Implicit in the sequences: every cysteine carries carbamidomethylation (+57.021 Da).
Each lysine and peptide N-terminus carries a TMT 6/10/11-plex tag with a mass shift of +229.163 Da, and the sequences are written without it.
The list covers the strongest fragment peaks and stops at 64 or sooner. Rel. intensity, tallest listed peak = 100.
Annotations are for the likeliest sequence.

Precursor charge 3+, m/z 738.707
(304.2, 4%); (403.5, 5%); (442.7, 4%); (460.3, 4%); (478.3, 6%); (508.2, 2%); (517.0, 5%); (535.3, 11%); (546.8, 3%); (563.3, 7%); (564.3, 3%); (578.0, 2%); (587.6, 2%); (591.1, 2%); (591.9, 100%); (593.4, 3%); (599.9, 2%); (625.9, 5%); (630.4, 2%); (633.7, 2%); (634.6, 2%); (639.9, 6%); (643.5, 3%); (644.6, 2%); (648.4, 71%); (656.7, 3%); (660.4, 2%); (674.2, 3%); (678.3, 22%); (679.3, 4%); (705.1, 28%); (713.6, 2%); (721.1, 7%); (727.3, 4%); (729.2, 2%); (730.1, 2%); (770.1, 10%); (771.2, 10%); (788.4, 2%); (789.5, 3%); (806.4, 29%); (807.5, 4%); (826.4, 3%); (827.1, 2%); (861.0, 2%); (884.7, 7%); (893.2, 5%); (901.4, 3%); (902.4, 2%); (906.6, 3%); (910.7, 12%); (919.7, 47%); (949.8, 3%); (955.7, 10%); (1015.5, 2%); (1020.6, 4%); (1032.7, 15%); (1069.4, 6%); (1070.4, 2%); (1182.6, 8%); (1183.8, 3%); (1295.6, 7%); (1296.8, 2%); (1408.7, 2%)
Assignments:
m/z 304.2: y2 +ER
m/z 563.3: y4 +CV
m/z 678.3: y5 +D
m/z 806.4: y6 +Q
m/z 919.7: y7 +L
m/z 1032.7: y8 +I
m/z 517.0: y8^2+
m/z 630.4: y10^2+ +NL
m/z 478.3: b2 +TF
m/z 593.4: b3 +D
m/z 1069.4: b7
m/z 535.3: b7^2+
m/z 1182.6: b8 +L
m/z 591.9: b8^2+
m/z 1295.6: b9 +I
m/z 648.4: b9^2+
m/z 1408.7: b10 +L
m/z 705.1: b10^2+
m/z 826.4: b12^2+ +QD
m/z 906.6: b13^2+ +C
m/z 1020.6: b15^2+ +VE
m/z 788.4: y6-H2O
m/z 901.4: y7-H2O
m/z 955.7: b6 or b14^2+
m/z 564.3: y4 iso1
m/z 679.3: y5 iso1
m/z 807.5: y6 iso1
m/z 1070.4: b7 iso1
m/z 1183.8: b8 iso1
m/z 1296.8: b9 iso1
Proposed peptide: TFDQYANLILQDCVER (0.99)
Mods: only the fixed ones
Chemical formula: C94[13C]4H153N24[15N]O31S
Calculated monoisotopic mass: 2213.0990 Da
Intensity explained: 77%
Protein match: LSM1-LSM7 complex subunit LSM1 (LSM1, P47017)
Position in protein: 70-85
Residues the ladder does not order: T1-F2, Q4-A6

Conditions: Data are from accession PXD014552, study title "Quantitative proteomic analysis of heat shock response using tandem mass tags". Sample source (organism): Saccharomyces cerevisiae. Sample details: run type: fraction series; method: TMT 2-plex, multinotch SPS-MS3, Orbitrap Fusion; fraction: super-fraction 5. Low-resolution MS/MS; allow 0.5 m/z on fragment masses.